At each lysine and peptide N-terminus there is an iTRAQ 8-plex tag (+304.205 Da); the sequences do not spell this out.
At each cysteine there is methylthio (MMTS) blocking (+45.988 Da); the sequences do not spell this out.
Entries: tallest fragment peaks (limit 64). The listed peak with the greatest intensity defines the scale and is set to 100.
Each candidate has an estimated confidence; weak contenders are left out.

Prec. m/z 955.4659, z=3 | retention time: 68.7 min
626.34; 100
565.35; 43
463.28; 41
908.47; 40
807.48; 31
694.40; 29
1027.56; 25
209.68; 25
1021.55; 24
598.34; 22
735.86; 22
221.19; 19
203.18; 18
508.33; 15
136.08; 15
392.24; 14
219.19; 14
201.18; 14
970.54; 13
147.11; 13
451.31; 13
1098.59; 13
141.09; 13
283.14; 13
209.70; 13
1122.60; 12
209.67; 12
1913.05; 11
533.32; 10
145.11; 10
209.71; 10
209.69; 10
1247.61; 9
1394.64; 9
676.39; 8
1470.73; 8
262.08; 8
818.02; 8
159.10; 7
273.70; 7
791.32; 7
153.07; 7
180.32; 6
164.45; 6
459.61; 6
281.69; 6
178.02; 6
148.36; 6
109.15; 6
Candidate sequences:
1. SAYPGQITSNM(ox)FCAGYLEGGK (prob. 99%)
Modified residues: oxidation on M11
Theoretical neutral mass: 2863.3804 Da
Precursor mass error: -1.6 ppm
Share of listed intensity explained: 60%
Bond coverage: 14 of 20
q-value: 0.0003
Protein match: Serine protease 1 (PRSS1, P00760)
Position in protein: 173-193
Species: Bos taurus
Measured neutral mass: 2863.376 Da
Assigned peaks: 136.08: Y immonium, 262.08: internal NM(ox), 283.14: internal PGQ, 392.24: b1, 451.31: y1, 463.28: b2, 508.33: y2, 565.35: y3, 598.34: a3, 626.34: b3, 676.39: y4-H2O, 694.40: y4, 807.48: y5, 908.47: b6, 970.54: y6, 1021.55: b7, 1027.56: y7, 1098.59: y8, 1122.60: b8

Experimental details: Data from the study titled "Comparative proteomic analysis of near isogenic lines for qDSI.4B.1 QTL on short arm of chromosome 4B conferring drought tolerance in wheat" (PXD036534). Material from Triticum aestivum was analysed. The sample: strain: near-isogenic line pair qDSI.4B.1-8; material: flag leaf; time: 7 days after anthesis; fraction: 8. Digest: trypsin. The spectra were recorded on Q Exactive HF.